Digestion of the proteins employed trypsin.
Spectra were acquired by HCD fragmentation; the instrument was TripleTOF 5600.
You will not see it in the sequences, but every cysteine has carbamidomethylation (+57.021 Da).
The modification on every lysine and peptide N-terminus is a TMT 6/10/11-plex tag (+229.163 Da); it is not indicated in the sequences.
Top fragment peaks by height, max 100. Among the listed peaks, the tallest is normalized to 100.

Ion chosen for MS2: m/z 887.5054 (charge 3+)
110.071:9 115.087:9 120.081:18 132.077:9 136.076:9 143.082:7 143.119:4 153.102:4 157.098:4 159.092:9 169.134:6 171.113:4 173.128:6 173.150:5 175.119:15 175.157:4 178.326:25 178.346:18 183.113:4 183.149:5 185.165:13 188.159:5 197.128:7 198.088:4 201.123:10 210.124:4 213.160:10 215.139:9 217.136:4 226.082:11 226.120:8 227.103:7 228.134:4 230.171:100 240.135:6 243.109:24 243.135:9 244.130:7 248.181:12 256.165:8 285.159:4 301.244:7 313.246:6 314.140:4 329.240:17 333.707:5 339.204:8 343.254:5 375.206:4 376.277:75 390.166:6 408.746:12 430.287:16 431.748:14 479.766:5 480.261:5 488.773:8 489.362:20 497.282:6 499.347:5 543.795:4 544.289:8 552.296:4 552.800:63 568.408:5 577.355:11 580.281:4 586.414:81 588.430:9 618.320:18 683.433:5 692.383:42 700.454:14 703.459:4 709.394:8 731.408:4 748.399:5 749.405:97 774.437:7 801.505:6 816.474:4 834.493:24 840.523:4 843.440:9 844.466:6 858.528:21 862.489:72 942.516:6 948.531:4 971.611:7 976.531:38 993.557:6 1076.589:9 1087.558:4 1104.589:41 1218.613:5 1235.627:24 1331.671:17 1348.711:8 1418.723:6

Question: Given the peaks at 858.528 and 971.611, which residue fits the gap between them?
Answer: For a gap of 113.083, the match is leucine or isoleucine (L/I), with residue mass 113.084.

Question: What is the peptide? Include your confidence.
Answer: VTFN[Deamidated]GLNQMIVIELGTNPLK
Match confidence: high
Also possible: none in contention

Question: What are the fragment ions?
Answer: {"tag ion": 230.171, "b5": 749.405, "y3": 586.414, "y1": 376.277, "b6": 862.489, "b4": 692.383, "b8": 1104.589, "b7": 976.531, "b9": 1235.627, "y13-NH3++": 834.493, "internal NQ": 243.109, "y6": 858.528, "y2": 489.362, "Imm-F": 120.081, "b1": 329.240, "b2": 430.287, "y4": 700.454, "internal IV-CO": 185.165, "b3": 577.355, "internal IV": 213.160, "internal IE-CO": 215.139, "internal IE": 243.135, "a8": 1076.589, "b10": 1348.711, "y7": 971.611, "a1": 301.244, "y5": 801.505, "y4-NH3": 683.433, "b9-NH3": 1218.613, "internal GLN": 285.159, "internal LN": 228.134, "y6-H2O": 840.523, "b8-NH3": 1087.558, "internal GL-CO": 143.119, "internal GL": 171.113, "a7": 948.531}

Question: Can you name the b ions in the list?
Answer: b1, b2, b3, b4, b5, b6, b7, b8, b9 and b10.

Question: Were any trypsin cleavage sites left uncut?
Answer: None.

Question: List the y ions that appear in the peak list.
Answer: y1, y2, y3, y4, y5, y6 and y7.